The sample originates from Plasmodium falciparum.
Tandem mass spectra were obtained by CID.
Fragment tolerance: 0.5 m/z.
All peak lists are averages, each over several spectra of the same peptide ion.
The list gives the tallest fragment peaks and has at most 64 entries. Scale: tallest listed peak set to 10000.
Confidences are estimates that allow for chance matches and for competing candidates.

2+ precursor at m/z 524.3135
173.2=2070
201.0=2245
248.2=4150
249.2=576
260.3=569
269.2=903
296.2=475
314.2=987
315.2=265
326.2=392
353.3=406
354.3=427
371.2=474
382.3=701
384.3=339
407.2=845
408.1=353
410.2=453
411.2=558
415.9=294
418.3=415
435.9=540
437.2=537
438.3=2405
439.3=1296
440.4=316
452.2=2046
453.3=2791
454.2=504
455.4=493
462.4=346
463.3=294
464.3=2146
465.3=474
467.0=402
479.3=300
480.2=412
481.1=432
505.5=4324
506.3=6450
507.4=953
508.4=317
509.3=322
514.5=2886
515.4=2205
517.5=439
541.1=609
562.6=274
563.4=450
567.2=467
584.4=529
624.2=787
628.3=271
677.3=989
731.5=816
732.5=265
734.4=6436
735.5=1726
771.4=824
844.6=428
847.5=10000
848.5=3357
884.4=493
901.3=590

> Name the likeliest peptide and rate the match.
#1 SLLGNVGFIK: very strong, 99%

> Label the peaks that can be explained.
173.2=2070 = a2
201.0=2245 = b2
248.2=4150 = n/a
249.2=576 = n/a
260.3=569 = y2
269.2=903 = n/a
296.2=475 = b3-H2O
314.2=987 = b3
315.2=265 = n/a
326.2=392 = n/a
353.3=406 = b4-H2O
354.3=427 = n/a
371.2=474 = b4
382.3=701 = n/a
384.3=339 = n/a
407.2=845 = y3
408.1=353 = n/a
410.2=453 = n/a
411.2=558 = n/a
415.9=294 = n/a
418.3=415 = n/a
435.9=540 = n/a
437.2=537 = n/a
438.3=2405 = n/a
439.3=1296 = n/a
440.4=316 = n/a
452.2=2046 = n/a
453.3=2791 = n/a
454.2=504 = n/a
455.4=493 = n/a
462.4=346 = n/a
463.3=294 = n/a
464.3=2146 = y4
465.3=474 = y4 isotope
467.0=402 = n/a
479.3=300 = n/a
480.2=412 = n/a
481.1=432 = n/a
505.5=4324 = n/a
506.3=6450 = n/a
507.4=953 = n/a
508.4=317 = n/a
509.3=322 = n/a
514.5=2886 = n/a
515.4=2205 = n/a
517.5=439 = n/a
541.1=609 = n/a
562.6=274 = n/a
563.4=450 = y5
567.2=467 = b6-NH3
584.4=529 = b6
624.2=787 = n/a
628.3=271 = n/a
677.3=989 = y6
731.5=816 = n/a
732.5=265 = n/a
734.4=6436 = y7
735.5=1726 = y7 isotope
771.4=824 = b8-NH3
844.6=428 = n/a
847.5=10000 = y8
848.5=3357 = y8 isotope
884.4=493 = b9-NH3
901.3=590 = n/a

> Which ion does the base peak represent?
Ion: y8. m/z: 847.5. Corresponds to the last 8 residues (LGNVGFIK), charge 1+.

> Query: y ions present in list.
y2, y3, y4, y5, y6, y7 and y8.